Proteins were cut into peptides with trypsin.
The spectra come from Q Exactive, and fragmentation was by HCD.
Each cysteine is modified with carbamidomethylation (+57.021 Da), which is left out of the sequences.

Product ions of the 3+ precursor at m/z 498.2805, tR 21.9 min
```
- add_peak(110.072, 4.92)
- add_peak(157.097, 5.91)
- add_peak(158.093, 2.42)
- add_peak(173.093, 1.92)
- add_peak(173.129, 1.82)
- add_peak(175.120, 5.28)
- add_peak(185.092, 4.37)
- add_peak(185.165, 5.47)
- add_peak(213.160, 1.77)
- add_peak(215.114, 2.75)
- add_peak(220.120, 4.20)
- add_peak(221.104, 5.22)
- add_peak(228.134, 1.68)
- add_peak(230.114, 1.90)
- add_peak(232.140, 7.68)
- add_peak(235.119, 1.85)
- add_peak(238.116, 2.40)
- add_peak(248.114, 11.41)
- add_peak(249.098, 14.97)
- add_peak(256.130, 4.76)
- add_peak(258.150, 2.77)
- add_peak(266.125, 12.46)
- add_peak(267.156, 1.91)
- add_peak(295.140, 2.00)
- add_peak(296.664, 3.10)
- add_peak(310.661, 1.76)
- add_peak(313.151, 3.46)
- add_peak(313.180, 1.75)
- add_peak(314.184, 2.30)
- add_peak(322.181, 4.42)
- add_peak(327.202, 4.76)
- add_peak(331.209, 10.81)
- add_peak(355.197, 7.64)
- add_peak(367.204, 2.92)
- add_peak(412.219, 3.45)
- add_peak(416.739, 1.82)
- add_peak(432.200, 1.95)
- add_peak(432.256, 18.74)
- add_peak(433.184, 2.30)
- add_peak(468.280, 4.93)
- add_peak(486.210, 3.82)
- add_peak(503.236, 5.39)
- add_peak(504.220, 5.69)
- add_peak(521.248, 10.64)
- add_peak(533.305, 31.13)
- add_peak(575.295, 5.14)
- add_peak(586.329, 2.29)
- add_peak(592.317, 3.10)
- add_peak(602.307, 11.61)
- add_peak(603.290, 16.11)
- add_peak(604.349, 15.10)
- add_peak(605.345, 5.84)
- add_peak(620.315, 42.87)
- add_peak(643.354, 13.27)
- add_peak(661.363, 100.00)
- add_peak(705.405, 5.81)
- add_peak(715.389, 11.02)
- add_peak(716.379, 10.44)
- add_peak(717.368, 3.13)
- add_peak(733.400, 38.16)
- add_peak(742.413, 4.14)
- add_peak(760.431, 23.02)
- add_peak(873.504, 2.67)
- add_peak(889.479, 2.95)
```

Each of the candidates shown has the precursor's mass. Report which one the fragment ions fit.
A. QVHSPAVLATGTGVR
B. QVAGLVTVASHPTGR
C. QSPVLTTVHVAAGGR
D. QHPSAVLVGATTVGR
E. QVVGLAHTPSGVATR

D; QHPSAVLVGATTVGR.

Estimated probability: 0.99
Fragment annotation: 661.363 (y7), 620.315 (b6), 733.400 (b7), 533.305 (y5), 760.431 (y8), 432.256 (y4), 603.290 (b6-NH3), 249.098 (b2-NH3), 643.354 (y7-H2O), 266.125 (b2), 602.307 (b6-H2O), 248.114 (b2-H2O), 715.389 (b7-H2O), 331.209 (y3), 521.248 (b5), 716.379 (b7-NH3), 232.140 (y2), 355.197 (int(PSAV)), 157.097 (int(VG)), 605.345 (y13-H2O^2+), 705.405 (a7), 504.220 (b5-NH3), 185.165 (int(VL-CO)), 503.236 (b5-H2O), 175.120 (y1), 468.280 (int(PSAVL)), 110.072 (imm(H)), 256.130 (int(PSA)), 322.181 (y7-H2O^2+), 185.092 (int(PS)), 592.317 (a6), 367.204 (b7^2+), 258.150 (y5-H2O^2+), 215.114 (y2-NH3), 158.093 (y1-NH3), 238.116 (int(PSA-H2O)), 433.184 (b4-NH3), 314.184 (y3-NH3), 586.329 (y6-H2O), 432.200 (b4-H2O), 173.093 (int(AT)), 267.156 (y5^2+), 230.114 (int(GAT)), 235.119 (int(HP)), 416.739 (b8^2+), 213.160 (int(VL)), 310.661 (b6^2+), 228.134 (int(VGA))